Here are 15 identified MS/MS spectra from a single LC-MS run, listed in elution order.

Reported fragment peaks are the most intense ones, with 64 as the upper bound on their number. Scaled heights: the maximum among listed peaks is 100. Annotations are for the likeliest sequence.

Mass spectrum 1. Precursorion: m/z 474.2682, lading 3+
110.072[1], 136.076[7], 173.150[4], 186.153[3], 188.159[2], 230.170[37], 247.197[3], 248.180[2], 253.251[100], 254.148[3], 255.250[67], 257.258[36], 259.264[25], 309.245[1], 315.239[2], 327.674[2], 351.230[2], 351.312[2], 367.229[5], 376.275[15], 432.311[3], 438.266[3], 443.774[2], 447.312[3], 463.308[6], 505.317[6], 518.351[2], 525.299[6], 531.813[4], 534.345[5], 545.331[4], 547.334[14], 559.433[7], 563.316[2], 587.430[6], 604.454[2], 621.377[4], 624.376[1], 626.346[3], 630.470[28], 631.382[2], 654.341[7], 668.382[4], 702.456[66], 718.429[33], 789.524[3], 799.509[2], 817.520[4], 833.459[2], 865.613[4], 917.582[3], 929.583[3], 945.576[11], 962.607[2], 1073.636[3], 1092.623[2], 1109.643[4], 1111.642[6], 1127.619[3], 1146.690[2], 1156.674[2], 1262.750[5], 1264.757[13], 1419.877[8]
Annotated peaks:
y1 +K[TMT6plex]: 376.275
y2 +E: 505.317
y3 +Y: 668.382
b1 +[TMT6plex]-H: 367.229
b2 +A: 438.266
b3 +S: 525.299
b4 +E: 654.341
b4^2: 327.674
b3-H2O^2: 254.148
a4: 626.346
imm(H): 110.072
imm(Y): 136.076
tag ion: 230.170
Candidate: [TMT6plex]-HASEVYEK[TMT6plex]
Confidence in the match: 0.90
Elemental formula: C58[13C]8H103N13[15N]2O19
Calculated monoisotopic mass: 1419.7764 Da
Mass error: +4.5 ppm
Precursor neutral mass: 1419.783 Da
Further peaks fit a co-eluting peptide: [TMT6plex]-K[TMT6plex]DPSASK[TMT6plex]/3 at m/z 473.96, with y2 463.308, y3 534.345, y4 621.377, b2 702.456, y5 718.429, b3 799.509, y6 833.459

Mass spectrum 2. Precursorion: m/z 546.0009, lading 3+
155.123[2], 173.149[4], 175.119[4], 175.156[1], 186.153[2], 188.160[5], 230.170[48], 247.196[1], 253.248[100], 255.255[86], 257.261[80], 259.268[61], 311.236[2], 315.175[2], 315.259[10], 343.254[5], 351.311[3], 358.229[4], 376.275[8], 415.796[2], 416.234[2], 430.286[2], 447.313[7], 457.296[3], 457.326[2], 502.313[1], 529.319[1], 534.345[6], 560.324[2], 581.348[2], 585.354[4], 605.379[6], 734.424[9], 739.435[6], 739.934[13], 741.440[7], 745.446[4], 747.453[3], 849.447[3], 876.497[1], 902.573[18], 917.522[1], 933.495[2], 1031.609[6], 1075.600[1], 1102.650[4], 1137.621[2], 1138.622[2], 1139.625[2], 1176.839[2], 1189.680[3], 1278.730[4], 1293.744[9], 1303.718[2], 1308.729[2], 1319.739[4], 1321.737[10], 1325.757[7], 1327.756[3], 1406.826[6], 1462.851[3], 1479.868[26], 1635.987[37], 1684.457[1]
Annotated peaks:
y1 +K[TMT6plex]: 376.275
y2 +A: 447.313
y3 +S: 534.345
y4 +A: 605.379
y5 +E: 734.424
y6 +D: 849.447
y8 +SK[TMT6plex]: 1293.744
b1 +[TMT6plex]-I: 343.254
b2 +S: 430.286
b4 +K[TMT6plex]D: 902.573
b5 +E: 1031.609
b6 +A: 1102.650
b7 +S: 1189.680
a1: 315.259
parent: 1635.987
tag ion: 230.170
Candidate: [TMT6plex]-ISK[TMT6plex]DEASAK[TMT6plex]
Confidence in the match: 0.90
Elemental formula: C63[13C]12H129N14[15N]3O22
Calculated monoisotopic mass: 1634.9812 Da
Mass error: -0.2 ppm
Precursor neutral mass: 1634.981 Da

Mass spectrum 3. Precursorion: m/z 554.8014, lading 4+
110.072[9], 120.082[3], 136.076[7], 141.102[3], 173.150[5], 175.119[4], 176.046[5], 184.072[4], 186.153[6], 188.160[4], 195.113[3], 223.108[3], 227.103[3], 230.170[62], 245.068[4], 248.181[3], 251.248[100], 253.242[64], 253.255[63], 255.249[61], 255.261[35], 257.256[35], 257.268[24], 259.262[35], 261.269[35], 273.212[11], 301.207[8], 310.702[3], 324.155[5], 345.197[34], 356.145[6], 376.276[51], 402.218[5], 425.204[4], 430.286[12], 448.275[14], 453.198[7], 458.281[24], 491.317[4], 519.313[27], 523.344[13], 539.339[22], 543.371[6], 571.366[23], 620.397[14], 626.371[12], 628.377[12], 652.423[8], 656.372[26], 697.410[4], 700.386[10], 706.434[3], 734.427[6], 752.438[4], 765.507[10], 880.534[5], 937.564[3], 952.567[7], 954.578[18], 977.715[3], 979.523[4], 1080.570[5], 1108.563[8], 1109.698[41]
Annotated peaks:
y1 +K[TMT6plex]: 376.276
y2 +Y: 539.339
y3 +S: 626.371
y4 +A: 697.410
b1 +[TMT6plex]-A: 301.207
b2 +F: 448.275
b3 +A: 519.313
b4 +H: 656.372
b7 +PPE: 979.523
b8 +E: 1108.563
a1: 273.212
a3: 491.317
a4: 628.377
a8: 1080.570
imm(H): 110.072
imm(F): 120.082
imm(Y): 136.076
tag ion: 230.170
Candidate: [TMT6plex]-AFAHPPEELNSPASYK[TMT6plex]
Confidence in the match: 0.99
Elemental formula: C96[13C]8H156N22[15N]2O29
Calculated monoisotopic mass: 2215.1679 Da
Mass error: +3.9 ppm
Precursor neutral mass: 2215.176 Da

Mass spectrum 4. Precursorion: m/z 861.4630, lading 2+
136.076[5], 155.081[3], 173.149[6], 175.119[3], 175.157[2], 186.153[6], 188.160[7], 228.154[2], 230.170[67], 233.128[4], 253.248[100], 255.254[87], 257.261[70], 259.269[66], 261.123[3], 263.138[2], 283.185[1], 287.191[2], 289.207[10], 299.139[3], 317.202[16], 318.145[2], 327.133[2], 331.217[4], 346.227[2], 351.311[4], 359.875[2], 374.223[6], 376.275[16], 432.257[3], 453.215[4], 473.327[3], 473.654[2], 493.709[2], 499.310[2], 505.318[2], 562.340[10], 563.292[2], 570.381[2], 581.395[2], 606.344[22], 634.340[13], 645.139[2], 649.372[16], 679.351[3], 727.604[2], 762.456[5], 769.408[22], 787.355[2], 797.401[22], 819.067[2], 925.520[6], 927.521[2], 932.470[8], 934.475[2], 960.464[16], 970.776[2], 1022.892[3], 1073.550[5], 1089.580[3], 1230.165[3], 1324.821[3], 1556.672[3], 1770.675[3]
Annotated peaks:
y1 +K[TMT6plex]: 376.275
y2 +E: 505.318
y3 +G: 562.340
y4 +S: 649.372
y5 +I: 762.456
y6 +Y: 925.520
b1 +[TMT6plex]-S: 317.202
b2 +G: 374.223
b4 +PY: 634.340
b5 +Y: 797.401
b6 +Y: 960.464
b7 +I: 1073.550
a1: 289.207
a2: 346.227
a4: 606.344
a5: 769.408
a6: 932.470
GPY internal: 318.145
imm(Y): 136.076
tag ion: 230.170
Candidate: [TMT6plex]-SGPYYYISGEK[TMT6plex]
Confidence in the match: 0.99
Elemental formula: C75[13C]8H122N14[15N]2O23
Calculated monoisotopic mass: 1720.9078 Da
Mass error: +2.1 ppm
Precursor neutral mass: 1720.911 Da

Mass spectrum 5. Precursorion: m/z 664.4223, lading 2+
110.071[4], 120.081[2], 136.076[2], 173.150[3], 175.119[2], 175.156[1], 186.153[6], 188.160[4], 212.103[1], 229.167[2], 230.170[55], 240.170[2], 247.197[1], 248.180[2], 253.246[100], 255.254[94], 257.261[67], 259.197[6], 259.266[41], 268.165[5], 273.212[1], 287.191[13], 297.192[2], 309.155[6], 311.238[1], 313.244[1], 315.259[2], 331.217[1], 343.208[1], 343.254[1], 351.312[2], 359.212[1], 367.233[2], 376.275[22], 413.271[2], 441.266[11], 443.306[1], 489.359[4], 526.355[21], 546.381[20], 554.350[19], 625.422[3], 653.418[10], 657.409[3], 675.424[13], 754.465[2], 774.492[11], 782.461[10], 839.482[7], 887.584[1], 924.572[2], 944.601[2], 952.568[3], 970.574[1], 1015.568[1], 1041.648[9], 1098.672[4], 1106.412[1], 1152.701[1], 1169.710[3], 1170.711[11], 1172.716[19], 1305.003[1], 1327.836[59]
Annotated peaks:
y1 +K[TMT6plex]: 376.275
y2 +L: 489.359
y3 +G: 546.381
y4 +E: 675.424
y5 +V: 774.492
y6 +I: 887.584
y7 +G: 944.601
y8 +P: 1041.648
b1 +[TMT6plex]-G: 287.191
b3 +PG: 441.266
b4 +I: 554.350
b5 +V: 653.418
b6 +E: 782.461
b7 +G: 839.482
b8 +L: 952.568
y4-H2O: 657.409
a1: 259.197
a3: 413.271
a4: 526.355
a5: 625.422
a6: 754.465
a8: 924.572
parent: 1327.836
PGI internal: 268.165
PGIV internal: 367.233
tag ion: 230.170
Candidate: [TMT6plex]-GPGIVEGLK[TMT6plex]
Confidence in the match: 0.99
Elemental formula: C55[13C]8H108N12[15N]2O16
Calculated monoisotopic mass: 1326.8277 Da
Mass error: +1.8 ppm
Precursor neutral mass: 1326.830 Da

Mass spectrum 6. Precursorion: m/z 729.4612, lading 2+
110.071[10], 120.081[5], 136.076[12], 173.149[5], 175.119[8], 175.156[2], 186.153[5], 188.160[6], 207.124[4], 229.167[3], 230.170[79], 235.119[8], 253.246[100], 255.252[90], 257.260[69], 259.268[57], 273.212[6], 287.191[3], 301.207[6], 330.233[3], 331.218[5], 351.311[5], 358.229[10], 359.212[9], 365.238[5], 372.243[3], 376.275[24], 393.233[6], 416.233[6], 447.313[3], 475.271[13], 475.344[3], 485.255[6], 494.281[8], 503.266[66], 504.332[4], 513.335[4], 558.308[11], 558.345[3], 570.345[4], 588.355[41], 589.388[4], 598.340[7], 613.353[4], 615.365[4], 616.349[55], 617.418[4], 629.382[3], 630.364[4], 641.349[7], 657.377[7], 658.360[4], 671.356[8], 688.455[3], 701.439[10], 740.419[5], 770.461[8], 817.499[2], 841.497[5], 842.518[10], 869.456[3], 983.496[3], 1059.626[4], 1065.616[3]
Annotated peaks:
y1 +K[TMT6plex]: 376.275
y2 +Q: 504.332
y3 +L: 617.418
y4 +A: 688.455
b1 +[TMT6plex]-A: 301.207
b2 +A: 372.243
b4 +GE: 558.308
b5 +V: 657.377
b6 +L: 770.461
b7 +A: 841.497
b9-NH3: 1065.616
a1: 273.212
a5: 629.382
tag ion: 230.170
Candidate: [TMT6plex]-AAGEVLALQK[TMT6plex]
Confidence in the match: 0.90
Elemental formula: C60[13C]8H118N14[15N]2O18
Calculated monoisotopic mass: 1456.9019 Da
Mass error: +4.1 ppm
Precursor neutral mass: 1456.908 Da
Further peaks fit a co-eluting peptide: [TMT6plex]-YTFVENVK[TMT6plex]/2 at m/z 729.43, with y2 475.344, b2 494.281, y3 589.388, b3 641.349, b4 740.419, y5 817.499, b5 869.456, b6 983.496

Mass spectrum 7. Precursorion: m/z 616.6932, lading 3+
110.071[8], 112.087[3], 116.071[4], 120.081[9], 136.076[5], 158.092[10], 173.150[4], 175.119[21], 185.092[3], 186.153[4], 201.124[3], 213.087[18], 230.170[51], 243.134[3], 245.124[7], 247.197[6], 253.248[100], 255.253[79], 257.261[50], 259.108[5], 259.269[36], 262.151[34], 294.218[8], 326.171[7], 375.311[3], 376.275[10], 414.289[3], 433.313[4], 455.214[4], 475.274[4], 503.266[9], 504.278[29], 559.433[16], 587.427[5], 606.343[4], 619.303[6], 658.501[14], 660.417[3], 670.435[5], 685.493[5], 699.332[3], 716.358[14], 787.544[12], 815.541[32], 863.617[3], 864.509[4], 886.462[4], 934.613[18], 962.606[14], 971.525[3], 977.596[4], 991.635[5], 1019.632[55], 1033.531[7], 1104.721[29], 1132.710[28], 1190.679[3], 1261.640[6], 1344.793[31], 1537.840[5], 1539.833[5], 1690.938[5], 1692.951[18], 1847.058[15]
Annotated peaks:
y1 +R: 175.119
y2 +S: 262.151
y4 +LE: 504.278
y5 +D: 619.303
y6 +P: 716.358
y8 +GL: 886.462
y9 +F: 1033.531
y11 +VE: 1261.640
b1 +[TMT6plex]-K[TMT6plex]: 587.427
b1^2: 294.218
b3 +VE: 815.541
b4 +F: 962.606
b5 +G: 1019.632
b6 +L: 1132.710
b8 +PD: 1344.793
y1-NH3: 158.092
y2-NH3: 245.124
y6-NH3: 699.332
a1: 559.433
a2: 658.501
a3: 787.544
a4: 934.613
a5: 991.635
a6: 1104.721
LPD internal: 326.171
PDLE internal: 455.214
imm(R-NH3): 112.087
imm(F): 120.081
tag ion: 230.170
Candidate: [TMT6plex]-K[TMT6plex]VEFGLPDLESR
Confidence in the match: 0.99
Elemental formula: C78[13C]8H140N18[15N]2O24
Calculated monoisotopic mass: 1847.0558 Da
Mass error: +1.0 ppm
Precursor neutral mass: 1847.058 Da

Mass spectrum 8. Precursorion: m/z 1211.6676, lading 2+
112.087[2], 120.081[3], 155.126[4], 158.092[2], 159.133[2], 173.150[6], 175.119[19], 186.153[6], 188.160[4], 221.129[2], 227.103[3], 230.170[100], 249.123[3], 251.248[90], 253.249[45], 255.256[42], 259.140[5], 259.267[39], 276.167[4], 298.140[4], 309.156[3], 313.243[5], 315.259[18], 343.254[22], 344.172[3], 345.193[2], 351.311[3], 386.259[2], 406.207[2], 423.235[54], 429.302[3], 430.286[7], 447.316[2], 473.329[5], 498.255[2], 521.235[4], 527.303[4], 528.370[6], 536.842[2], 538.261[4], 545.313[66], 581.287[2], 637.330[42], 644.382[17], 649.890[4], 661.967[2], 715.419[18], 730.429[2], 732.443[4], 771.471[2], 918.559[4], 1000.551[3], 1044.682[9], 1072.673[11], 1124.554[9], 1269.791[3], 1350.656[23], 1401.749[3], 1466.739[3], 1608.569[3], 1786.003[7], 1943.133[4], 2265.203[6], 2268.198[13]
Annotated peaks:
y1 +R: 175.119
y2 +T: 276.167
y3 +F: 423.235
y4 +D: 538.261
y5 +V: 637.330
y10: 1124.554
y12 +PE: 1350.656
b1 +[TMT6plex]-I: 343.254
b2 +S: 430.286
b3 +D: 545.313
b4 +V: 644.382
b5 +A: 715.419
b6 +K[TMT6plex]: 1072.673
b13: 1786.003
b15^2 +VD: 1000.551
y1-NH3: 158.092
y2-NH3: 259.140
y3-NH3: 406.207
y4-NH3: 521.235
b3-H2O: 527.303
a1: 315.259
a6: 1044.682
FT-CO internal: 221.129
PE internal: 227.103
FT internal: 249.123
PEA internal: 298.140
AK[TMT6plex] internal: 429.302
PEASL internal: 498.255
VAK[TMT6plex] internal: 528.370
imm(R-NH3): 112.087
imm(F): 120.081
tag ion: 230.170
Candidate: [TMT6plex]-ISDVAK[TMT6plex]PEASLTDVDFTR
Confidence in the match: 0.99
Elemental formula: C101[13C]8H178N24[15N]2O35
Calculated monoisotopic mass: 2421.3157 Da
Mass error: +2.0 ppm
Precursor neutral mass: 2421.321 Da

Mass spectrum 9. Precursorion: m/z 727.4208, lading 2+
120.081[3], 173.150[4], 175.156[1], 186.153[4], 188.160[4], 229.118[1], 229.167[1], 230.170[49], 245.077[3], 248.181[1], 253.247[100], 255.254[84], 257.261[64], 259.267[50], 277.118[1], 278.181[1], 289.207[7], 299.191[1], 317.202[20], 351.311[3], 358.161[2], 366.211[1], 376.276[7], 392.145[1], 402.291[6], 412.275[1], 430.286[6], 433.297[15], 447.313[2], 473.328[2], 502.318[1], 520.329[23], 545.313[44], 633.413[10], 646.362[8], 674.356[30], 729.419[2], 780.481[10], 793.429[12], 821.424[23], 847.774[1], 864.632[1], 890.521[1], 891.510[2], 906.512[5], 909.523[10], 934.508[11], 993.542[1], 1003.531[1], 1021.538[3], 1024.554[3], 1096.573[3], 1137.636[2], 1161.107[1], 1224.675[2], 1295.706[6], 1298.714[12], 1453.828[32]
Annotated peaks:
y1 +K[TMT6plex]: 376.276
y2 +G: 433.297
y3 +S: 520.329
y4 +L: 633.413
y5 +F: 780.481
y6 +E: 909.523
y7 +D: 1024.554
y8 +L: 1137.636
b1 +[TMT6plex]-S: 317.202
b2 +L: 430.286
b3 +D: 545.313
b4 +E: 674.356
b5 +F: 821.424
b6 +L: 934.508
b7 +S: 1021.538
y3-H2O: 502.318
y6-H2O: 891.510
b2-H2O: 412.275
b7-H2O: 1003.531
a1: 289.207
a2: 402.291
a4: 646.362
a5: 793.429
a6: 906.512
a7: 993.542
parent: 1453.828
LDE internal: 358.161
DEF internal: 392.145
imm(F): 120.081
tag ion: 230.170
Candidate: [TMT6plex]-SLDEFLSGK[TMT6plex]
Confidence in the match: 0.99
Elemental formula: C60[13C]8H110N12[15N]2O20
Calculated monoisotopic mass: 1452.8230 Da
Mass error: +2.8 ppm
Precursor neutral mass: 1452.827 Da

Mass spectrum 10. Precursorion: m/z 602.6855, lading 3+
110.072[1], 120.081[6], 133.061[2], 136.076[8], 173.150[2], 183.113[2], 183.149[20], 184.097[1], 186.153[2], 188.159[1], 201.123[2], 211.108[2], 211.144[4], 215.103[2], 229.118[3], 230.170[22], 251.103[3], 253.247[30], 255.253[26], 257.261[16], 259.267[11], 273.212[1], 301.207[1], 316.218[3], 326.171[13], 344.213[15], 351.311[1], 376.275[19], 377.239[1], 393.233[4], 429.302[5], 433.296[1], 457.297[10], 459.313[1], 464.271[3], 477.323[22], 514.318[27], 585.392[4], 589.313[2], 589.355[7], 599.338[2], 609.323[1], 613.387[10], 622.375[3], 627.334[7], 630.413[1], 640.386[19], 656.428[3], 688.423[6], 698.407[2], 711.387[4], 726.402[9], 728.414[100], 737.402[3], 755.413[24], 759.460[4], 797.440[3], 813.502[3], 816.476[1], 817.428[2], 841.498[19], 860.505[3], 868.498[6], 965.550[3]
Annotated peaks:
y1 +K[TMT6plex]: 376.275
y2 +T: 477.323
y3 +Y: 640.386
y4 +D: 755.413
y5 +I: 868.498
y6 +P: 965.550
b1 +[TMT6plex]-N: 344.213
b2 +L: 457.297
b3 +G: 514.318
b4 +V: 613.387
b5 +D: 728.414
b6 +L: 841.498
y2-H2O: 459.313
y3-H2O: 622.375
y4-H2O: 737.402
b5-NH3: 711.387
a1: 316.218
a2: 429.302
a4: 585.392
a6: 813.502
LP-CO internal: 183.149
DL-CO internal: 201.123
LP internal: 211.144
VD internal: 215.103
DL internal: 229.118
DLP internal: 326.171
imm(Y): 136.076
tag ion: 230.170
Candidate: [TMT6plex]-NLGVDLPIDYTK[TMT6plex]
Confidence in the match: 0.99
Elemental formula: C77[13C]8H138N16[15N]2O24
Calculated monoisotopic mass: 1805.0340 Da
Mass error: +0.3 ppm
Precursor neutral mass: 1805.035 Da

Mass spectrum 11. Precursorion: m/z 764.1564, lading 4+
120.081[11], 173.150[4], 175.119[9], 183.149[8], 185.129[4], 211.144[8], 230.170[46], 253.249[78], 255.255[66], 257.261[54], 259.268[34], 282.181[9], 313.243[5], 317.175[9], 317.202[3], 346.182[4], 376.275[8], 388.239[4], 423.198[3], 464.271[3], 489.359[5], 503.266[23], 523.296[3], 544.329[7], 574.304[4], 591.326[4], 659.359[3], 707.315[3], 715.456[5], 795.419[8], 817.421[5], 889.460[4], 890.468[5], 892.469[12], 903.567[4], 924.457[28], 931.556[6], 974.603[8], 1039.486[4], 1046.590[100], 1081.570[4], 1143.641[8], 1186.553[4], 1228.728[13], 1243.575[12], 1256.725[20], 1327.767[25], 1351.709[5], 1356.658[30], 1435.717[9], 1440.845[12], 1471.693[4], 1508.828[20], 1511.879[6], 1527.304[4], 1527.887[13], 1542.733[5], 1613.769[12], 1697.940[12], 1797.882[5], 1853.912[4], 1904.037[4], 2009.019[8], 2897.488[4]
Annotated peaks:
y1 +R: 175.119
y4 +NC[+45.9877]K[+229.1629]: 795.419
y5 +E: 924.457
y6 +D: 1039.486
y7 +F: 1186.553
y8 +G: 1243.575
y9 +L: 1356.658
y10 +D: 1471.693
y11 +A: 1542.733
y12 +A: 1613.769
y14 +AL: 1797.882
y20^3: 889.460
b1 +[+229.1629]-S: 317.202
b2 +A: 388.239
b3 +D: 503.266
b4 +A: 574.304
b5 +K[+229.1629]: 931.556
b6 +D: 1046.590
b7 +P: 1143.641
b8 +L: 1256.725
b9 +A: 1327.767
b10 +L: 1440.845
b11 +A: 1511.879
b13 +AD: 1697.940
a5: 903.567
a8: 1228.728
parent^2: 1527.304
PL-CO internal: 183.149
LA internal: 185.129
PL internal: 211.144
PLA internal: 282.181
DAK[+229.1629] internal: 544.329
DAK[+229.1629]D internal: 659.359
imm(F): 120.081
tag ion: 230.170
Candidate: [+229.1629]-SADAK[+229.1629]DPLALAADLGFDENC[+45.9877]K[+229.1629]R
Confidence in the match: 0.90
Precursor neutral mass: 3052.596 Da

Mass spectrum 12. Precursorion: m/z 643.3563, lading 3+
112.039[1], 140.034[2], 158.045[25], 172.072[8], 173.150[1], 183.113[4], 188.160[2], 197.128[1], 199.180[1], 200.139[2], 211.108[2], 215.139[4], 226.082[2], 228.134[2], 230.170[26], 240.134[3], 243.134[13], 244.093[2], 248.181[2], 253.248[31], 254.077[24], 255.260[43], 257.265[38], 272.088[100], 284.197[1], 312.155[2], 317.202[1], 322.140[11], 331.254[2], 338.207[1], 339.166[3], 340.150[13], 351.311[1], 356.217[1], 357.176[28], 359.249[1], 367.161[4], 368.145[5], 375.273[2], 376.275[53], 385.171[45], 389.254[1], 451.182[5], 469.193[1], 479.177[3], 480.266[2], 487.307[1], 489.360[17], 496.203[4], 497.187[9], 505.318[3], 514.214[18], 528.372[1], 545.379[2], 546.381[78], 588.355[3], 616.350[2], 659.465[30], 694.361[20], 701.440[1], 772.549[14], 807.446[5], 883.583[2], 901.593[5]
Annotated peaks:
y1 +K[TMT6plex]: 376.275
y2 +E: 505.318
b1 +[TMT6plex]-S: 317.202
b2 +Y: 480.266
b4 +VD: 694.361
b5 +L: 807.446
y1-NH3: 359.249
y2-H2O: 487.307
y3-CH4SO: 588.355
y4-CH4SO: 701.440
tag ion: 230.170
Candidate: [TMT6plex]-SYVDLLQDLM[Oxidation]EK[TMT6plex]
Confidence in the match: 0.90
Elemental formula: C80[13C]8H144N16[15N]2O27S
Calculated monoisotopic mass: 1927.0378 Da
Mass error: +4.8 ppm
Precursor neutral mass: 1927.047 Da

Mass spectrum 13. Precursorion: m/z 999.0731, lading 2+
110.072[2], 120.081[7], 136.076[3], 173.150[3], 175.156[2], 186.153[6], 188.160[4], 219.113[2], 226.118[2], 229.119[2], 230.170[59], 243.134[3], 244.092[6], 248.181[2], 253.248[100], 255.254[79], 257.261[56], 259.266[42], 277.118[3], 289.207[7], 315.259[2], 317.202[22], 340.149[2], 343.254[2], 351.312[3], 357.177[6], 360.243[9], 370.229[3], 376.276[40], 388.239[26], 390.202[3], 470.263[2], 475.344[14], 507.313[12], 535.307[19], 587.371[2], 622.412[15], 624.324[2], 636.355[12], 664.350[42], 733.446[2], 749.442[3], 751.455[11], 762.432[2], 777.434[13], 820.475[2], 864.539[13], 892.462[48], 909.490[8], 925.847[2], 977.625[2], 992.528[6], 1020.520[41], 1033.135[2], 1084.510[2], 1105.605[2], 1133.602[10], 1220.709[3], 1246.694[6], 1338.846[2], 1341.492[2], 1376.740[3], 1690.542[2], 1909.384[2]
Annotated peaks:
y1 +K[TMT6plex]: 376.276
y2 +V: 475.344
y3 +F: 622.412
y4 +E: 751.455
y5 +I: 864.539
y6 +I: 977.625
y8 +DQ: 1220.709
b1 +[TMT6plex]-S: 317.202
b2 +A: 388.239
b3 +F: 535.307
b4 +E: 664.350
b5 +L: 777.434
b6 +D: 892.462
b7 +Q: 1020.520
b8 +I: 1133.602
b9 +I: 1246.694
y4-H2O: 733.446
b2-H2O: 370.229
a1: 289.207
a2: 360.243
a3: 507.313
a4: 636.355
a5: 749.442
a7: 992.528
a8: 1105.605
AF internal: 219.113
LD internal: 229.119
EL internal: 243.134
DQ internal: 244.092
FE internal: 277.118
LDQ internal: 357.177
FEL internal: 390.202
LDQI internal: 470.263
imm(F): 120.081
tag ion: 230.170
Candidate: [TMT6plex]-SAFELDQIIEFVK[TMT6plex]
Confidence in the match: 0.99
Elemental formula: C88[13C]8H151N17[15N]2O26
Calculated monoisotopic mass: 1996.1287 Da
Mass error: +1.5 ppm
Precursor neutral mass: 1996.132 Da

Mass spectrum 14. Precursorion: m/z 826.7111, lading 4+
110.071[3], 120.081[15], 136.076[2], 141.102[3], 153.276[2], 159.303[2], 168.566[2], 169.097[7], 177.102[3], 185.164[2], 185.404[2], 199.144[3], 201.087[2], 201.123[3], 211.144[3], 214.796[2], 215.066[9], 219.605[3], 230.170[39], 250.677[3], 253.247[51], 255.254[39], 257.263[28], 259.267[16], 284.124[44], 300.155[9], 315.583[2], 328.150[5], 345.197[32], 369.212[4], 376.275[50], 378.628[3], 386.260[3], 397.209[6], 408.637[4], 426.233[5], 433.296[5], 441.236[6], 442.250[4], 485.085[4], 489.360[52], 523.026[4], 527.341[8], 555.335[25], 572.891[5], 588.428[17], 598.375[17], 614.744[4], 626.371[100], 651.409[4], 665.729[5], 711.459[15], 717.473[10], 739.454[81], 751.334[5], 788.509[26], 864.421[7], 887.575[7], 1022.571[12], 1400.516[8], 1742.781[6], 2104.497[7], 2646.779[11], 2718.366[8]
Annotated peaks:
y1 +K[+229.1629]: 376.275
y2 +I: 489.360
y3 +V: 588.428
y4 +E: 717.473
y5 +A: 788.509
y6 +V: 887.575
b1 +[+229.1629]-D: 345.197
b2 +P: 442.250
b3 +L: 555.335
b4 +A: 626.371
b5 +I: 739.454
b8 +PAD: 1022.571
a3: 527.341
a4: 598.375
a5: 711.459
PA-CO internal: 141.102
PA internal: 169.097
VV internal: 199.144
AE internal: 201.087
PL internal: 211.144
PAD internal: 284.124
ADL internal: 300.155
IPAD internal: 397.209
EDC[+45.9877]K[+229.1629] internal: 751.334
imm(F): 120.081
tag ion: 230.170
Candidate: [+229.1629]-DPLAIPADLGFDEDC[+45.9877]K[+229.1629]IVVAEVIK[+229.1629]
Confidence in the match: 0.90
Precursor neutral mass: 3302.815 Da

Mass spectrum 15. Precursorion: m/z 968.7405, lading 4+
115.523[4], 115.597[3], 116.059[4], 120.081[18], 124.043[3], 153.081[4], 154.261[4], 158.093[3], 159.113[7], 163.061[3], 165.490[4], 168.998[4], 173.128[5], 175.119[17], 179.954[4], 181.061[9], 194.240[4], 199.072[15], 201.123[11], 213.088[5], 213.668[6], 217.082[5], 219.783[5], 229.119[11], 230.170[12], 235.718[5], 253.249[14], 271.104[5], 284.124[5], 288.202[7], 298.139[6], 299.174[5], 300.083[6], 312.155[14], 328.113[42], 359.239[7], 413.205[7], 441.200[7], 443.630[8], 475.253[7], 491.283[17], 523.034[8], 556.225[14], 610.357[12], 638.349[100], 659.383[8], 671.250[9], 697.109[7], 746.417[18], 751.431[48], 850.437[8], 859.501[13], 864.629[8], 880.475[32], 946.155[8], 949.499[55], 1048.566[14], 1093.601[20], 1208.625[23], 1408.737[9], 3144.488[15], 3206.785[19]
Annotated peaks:
y1 +R: 175.119
y2 +L: 288.202
y3 +A: 359.239
y6 +NSV: 659.383
y7 +S: 746.417
y8 +L: 859.501
y10 +SF: 1093.601
y11 +D: 1208.625
y13 +TV: 1408.737
b3 +[TMT6plex]-FGG: 491.283
b4 +F: 638.349
b5 +I: 751.431
b6 +E: 880.475
y1-NH3: 158.093
b7-H2O: 949.499
b8-H2O: 1048.566
a4: 610.357
SI-CO internal: 173.128
ES-H2O internal: 199.072
SI internal: 201.123
PD internal: 213.088
ES internal: 217.082
ID internal: 229.119
DAP internal: 284.124
PDD internal: 328.113
PDDI internal: 441.200
PDDID internal: 556.225
PDDIDD internal: 671.250
imm(F): 120.081
tag ion: 230.170
Candidate: [TMT6plex]-FGGFIESVIDAPDDIDDSILDTVDSFLSNSVALR
Confidence in the match: 0.90
Elemental formula: C169[13C]4H268N39[15N]O60
Calculated monoisotopic mass: 3870.9254 Da
Mass error: +1.9 ppm
Precursor neutral mass: 3870.933 Da

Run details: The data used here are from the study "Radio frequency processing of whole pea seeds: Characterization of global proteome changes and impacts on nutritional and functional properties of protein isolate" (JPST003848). Biological source: Lathyrus oleraceus subsp. oleraceus. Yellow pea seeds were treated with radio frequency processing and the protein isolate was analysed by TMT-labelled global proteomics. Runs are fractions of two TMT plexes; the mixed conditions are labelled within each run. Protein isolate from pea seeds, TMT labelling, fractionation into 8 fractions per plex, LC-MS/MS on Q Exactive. Sample details: material: seed protein isolate. The proteins were cleaved with trypsin. Mass spectrometer: Q Exactive.